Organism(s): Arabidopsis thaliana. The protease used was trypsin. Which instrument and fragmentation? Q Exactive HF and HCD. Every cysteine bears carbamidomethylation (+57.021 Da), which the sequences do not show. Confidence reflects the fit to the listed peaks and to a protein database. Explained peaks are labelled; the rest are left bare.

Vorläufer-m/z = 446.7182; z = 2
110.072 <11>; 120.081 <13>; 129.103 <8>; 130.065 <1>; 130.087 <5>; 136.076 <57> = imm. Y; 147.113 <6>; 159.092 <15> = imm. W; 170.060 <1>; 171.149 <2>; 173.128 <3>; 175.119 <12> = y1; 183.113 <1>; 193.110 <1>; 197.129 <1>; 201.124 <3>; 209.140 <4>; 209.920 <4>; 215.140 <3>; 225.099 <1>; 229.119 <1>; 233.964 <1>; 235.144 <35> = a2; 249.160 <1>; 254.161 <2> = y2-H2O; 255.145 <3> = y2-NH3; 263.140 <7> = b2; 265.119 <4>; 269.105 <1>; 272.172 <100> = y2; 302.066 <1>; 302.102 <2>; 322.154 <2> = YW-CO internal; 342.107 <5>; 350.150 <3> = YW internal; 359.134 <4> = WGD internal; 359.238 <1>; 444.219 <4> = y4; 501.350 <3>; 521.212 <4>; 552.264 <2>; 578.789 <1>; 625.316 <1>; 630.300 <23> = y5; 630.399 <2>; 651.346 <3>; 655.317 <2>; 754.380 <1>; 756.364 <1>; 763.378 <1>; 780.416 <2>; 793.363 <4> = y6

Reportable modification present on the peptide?
Nope.

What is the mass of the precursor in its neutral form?
891.422 Da, calculated as (m/z − 1.00728) × 2.

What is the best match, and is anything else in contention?
* VYWGDPR - 99%

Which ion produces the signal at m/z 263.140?
Ion: b2. m/z: 263.140. Corresponds to the first 2 residues (VY), charge 1+.

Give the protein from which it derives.
AT3G03270 protein (HRU1, Q8LFK2), residues 102 to 108; the same sequence is also encoded elsewhere (other genes: 1).

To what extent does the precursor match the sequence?
The expected m/z is 446.7192, making the error -2.3 ppm.